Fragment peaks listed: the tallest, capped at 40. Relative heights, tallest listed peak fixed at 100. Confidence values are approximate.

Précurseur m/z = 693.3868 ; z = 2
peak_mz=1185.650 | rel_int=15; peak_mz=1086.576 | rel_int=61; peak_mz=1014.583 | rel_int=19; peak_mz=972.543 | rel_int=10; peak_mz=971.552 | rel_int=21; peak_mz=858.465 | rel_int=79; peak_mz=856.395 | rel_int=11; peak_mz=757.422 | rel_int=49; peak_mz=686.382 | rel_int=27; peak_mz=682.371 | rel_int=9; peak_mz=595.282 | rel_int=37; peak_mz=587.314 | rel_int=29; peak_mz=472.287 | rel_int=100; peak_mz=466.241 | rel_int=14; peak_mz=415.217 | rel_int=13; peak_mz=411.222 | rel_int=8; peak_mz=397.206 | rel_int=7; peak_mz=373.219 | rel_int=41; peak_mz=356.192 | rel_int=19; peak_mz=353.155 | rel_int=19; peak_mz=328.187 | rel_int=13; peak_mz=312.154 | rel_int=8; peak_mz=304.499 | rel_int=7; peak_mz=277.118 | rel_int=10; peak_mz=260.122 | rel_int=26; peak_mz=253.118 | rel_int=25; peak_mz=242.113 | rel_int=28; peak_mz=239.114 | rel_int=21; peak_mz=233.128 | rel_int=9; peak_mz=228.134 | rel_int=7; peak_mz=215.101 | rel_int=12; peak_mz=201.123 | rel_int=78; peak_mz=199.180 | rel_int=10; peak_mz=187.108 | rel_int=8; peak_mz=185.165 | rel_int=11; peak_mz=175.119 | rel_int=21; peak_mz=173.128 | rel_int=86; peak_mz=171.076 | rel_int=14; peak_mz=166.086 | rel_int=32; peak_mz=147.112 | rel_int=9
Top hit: SLVDLTAVDVPTR, probability 99%
Formula: C60H104N16O21 | Error: +2.1 ppm | Intensity explained: 69% | Backbone bonds with an ion: 10 of 12 | Protein's organism: Homo sapiens | Neutral mass: 1384.759 Da
Peak identities:
ion	m/z
y4	472.287
a2	173.128
y8	858.465
b2	201.123
y10	1086.576
y7	757.422
y3	373.219
y5	587.314
y6	686.382
y1	175.119
y9	971.552
y3-NH3	356.192
y11	1185.650
internal-LVD	328.187
b4	415.217
internal-VD	215.101
b7-H2O	682.371
internal-VD-CO	187.108
internal-DVP	312.154
internal-VDVP	411.222
b4-H2O	397.206

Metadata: Taxon: Homo sapiens. Recorded for this sample: material: cells; extract: streptavidin pull-down of biotinylated proteins. The protease used was trypsin. Instrument: Q Exactive HF. Charge deconvolution was applied to those fragments whose charge was readable.